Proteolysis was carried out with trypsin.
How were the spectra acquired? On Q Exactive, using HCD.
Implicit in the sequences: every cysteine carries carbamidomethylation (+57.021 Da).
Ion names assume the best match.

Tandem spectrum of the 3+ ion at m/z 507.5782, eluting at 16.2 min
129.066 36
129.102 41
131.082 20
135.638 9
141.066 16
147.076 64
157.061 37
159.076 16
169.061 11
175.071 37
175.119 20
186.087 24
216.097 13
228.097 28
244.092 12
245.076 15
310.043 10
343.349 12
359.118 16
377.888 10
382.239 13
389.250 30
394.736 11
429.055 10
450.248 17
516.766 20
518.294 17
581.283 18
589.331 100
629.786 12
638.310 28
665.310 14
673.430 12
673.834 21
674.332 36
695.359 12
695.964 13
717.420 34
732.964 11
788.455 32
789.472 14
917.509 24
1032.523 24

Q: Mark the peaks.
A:
y1 175.119
y3 389.250
y4 518.294
y5 589.331
y6 717.420
y7 788.455
y7^2+ 394.736
y8 917.509
y9 1032.523
y9^2+ 516.766
y10^2+ 581.283
y11^2+ 638.310
y12^2+ 673.834
b2 175.071
y8-H2O^2+ 450.248
y12-NH3^2+ 665.310
b2-H2O 157.061
b3-H2O 228.097
a2 147.076
int SA-CO 131.082
int SA-H2O 141.066
int SA 159.076
int AN 186.087
int NE-CO 216.097
int NE 244.092
int ED 245.076
int NED 359.118

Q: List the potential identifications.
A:
* SSANEDEAKAETIR [0.99]

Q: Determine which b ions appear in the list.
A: b2.

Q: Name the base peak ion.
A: What appears at m/z 589.331 is y5, namely the last 5 residues (AETIR), charge 1+.

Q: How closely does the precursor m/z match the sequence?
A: The deviation from the calculated m/z of 507.5778 is +0.9 ppm.

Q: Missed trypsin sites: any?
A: Yes: after K9 (1 in all).